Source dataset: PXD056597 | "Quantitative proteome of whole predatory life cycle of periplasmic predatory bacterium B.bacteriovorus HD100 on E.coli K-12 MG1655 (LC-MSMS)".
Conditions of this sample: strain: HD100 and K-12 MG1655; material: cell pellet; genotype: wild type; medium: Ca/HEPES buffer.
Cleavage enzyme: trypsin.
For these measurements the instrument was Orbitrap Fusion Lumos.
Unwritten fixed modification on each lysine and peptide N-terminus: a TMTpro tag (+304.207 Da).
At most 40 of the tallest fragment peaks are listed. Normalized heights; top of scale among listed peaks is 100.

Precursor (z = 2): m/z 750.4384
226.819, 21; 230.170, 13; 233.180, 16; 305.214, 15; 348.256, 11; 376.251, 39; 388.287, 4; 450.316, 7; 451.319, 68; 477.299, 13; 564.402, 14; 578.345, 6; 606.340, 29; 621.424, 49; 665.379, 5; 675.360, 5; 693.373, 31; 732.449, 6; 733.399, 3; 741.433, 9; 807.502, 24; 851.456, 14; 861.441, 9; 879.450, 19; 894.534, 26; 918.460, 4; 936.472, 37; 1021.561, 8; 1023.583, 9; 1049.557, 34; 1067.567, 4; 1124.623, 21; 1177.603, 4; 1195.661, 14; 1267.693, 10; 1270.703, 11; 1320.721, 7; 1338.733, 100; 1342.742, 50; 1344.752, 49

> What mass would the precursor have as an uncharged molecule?
Neutral mass = 2 × (m/z − 1.00728) = 1498.862 Da.

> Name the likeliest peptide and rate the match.
ATESWGIK (very strong, 99%)

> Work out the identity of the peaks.
451.319 = y1, 564.402 = y2, 621.424 = y3, 807.502 = y4, 894.534 = y5, 1023.583 = y6, 1124.623 = y7, 376.251 = b1, 477.299 = b2, 606.340 = b3, 693.373 = b4, 879.450 = b5, 936.472 = b6, 1049.557 = b7, 675.360 = b4-18, 861.441 = b5-18, 918.460 = b6-18, 348.256 = a1, 578.345 = a3, 665.379 = a4, 851.456 = a5, 1021.561 = a7, 741.433 = precursor-18^2, 305.214 = whole tag

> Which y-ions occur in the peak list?
y1, y2, y3, y4, y5, y6 and y7.

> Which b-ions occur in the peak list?
b1, b2, b3, b4, b5, b6 and b7.